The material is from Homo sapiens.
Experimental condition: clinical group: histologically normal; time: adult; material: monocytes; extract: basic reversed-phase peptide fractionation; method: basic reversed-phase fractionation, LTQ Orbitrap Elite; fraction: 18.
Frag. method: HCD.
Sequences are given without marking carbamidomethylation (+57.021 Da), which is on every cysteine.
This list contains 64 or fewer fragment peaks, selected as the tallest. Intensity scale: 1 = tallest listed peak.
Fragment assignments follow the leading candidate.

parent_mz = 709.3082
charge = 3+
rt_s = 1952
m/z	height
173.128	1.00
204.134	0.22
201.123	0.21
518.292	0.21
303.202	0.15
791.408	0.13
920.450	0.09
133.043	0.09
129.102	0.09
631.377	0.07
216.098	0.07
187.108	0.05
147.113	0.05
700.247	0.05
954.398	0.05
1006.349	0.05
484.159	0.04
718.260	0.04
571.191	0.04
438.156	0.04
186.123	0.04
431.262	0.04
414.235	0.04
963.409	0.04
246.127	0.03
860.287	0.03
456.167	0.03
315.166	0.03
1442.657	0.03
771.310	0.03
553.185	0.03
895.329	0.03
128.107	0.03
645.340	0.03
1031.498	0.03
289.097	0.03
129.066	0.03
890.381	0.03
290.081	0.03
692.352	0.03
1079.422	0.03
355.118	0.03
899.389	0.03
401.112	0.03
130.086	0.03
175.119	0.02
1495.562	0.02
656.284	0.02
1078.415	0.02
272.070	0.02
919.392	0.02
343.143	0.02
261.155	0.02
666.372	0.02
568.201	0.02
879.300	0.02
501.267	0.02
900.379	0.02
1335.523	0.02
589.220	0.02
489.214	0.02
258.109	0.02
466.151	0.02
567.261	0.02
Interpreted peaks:
ion	m/z
y1-18	129.10
y1-17	130.09
imm(C(cam))	133.04
y1	147.11
a2	173.13
y2-18	186.12
y2-17	187.11
b2	201.12
y2	204.13
int SQ	216.10
int QE	258.11
int EC-18	272.07
int CQ	289.10
int EC	290.08
y3	303.20
int SQV	315.17
int CGH	355.12
y4-17	414.24
y4	431.26
int ECGH	484.16
int CISQ	489.21
y5-17	501.27
y5	518.29
y6	631.38
b7	771.31
y7	791.41
y8	920.45
y16-18^2	954.40
y16^2	963.41
b9	1078.42
b9 isotope	1079.42
ID: SIECGHSFCQECISQVGK
Confidence: 99%
Formula: C86H136N26O31S3 | Mass error: +0.0 ppm | Taxon: Homo sapiens | Observed mass: 2124.903 Da